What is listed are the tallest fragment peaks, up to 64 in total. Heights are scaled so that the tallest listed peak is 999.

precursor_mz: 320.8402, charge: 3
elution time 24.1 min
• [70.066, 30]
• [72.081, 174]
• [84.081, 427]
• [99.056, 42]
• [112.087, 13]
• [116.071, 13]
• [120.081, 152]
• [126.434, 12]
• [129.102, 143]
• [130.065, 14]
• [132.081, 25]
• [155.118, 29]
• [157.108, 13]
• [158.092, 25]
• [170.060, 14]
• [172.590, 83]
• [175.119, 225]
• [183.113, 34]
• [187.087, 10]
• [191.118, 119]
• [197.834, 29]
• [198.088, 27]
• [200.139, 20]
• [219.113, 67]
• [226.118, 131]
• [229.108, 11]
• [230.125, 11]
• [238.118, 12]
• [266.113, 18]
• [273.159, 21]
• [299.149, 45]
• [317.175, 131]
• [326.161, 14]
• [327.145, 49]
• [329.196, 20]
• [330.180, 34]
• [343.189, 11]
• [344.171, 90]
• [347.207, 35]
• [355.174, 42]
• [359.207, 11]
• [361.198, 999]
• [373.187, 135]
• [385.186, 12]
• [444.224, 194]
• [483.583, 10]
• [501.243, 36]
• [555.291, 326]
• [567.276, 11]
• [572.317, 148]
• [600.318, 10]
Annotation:
  72.08 immonium V
  84.08 immonium K-NH3
  112.09 immonium R-NH3
  120.08 immonium F
  157.11 y1-H2O
  158.09 y1-NH3
  172.59 y2-NH3++
  175.12 y1
  183.11 b2-NH3
  191.12 int(AF-CO)
  200.14 b2
  219.11 int(AF)
  329.20 b3-H2O
  330.18 b3-NH3
  343.19 y2-H2O
  344.17 y2-NH3
  347.21 b3
  361.20 y2
  385.19 b7-NH3++
  444.22 b4
  501.24 b5
  572.32 a6
  600.32 b6
Proposed sequence: KAFD(-h2o)GVWR
Estimated confidence: very likely
Mods: dehydration on D4
Calculated mass: 959.4977 Da
Mass error: +1.1 ppm
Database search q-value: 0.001
Taxon: Sordaria macrospora
Stretches of unproven order: K1-A2

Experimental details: The origin of the sample is Sordaria macrospora. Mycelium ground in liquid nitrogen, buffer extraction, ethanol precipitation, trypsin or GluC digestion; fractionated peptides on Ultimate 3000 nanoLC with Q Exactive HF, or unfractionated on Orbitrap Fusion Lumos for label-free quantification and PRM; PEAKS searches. Sample conditions: strain: R19027 (wild type); genotype: wild type; genome: PRJNA391581; material: mycelium; time: 7 days; medium: BMM liquid medium; method: trypsin digestion, pH 8. The proteins underwent trypsin digestion.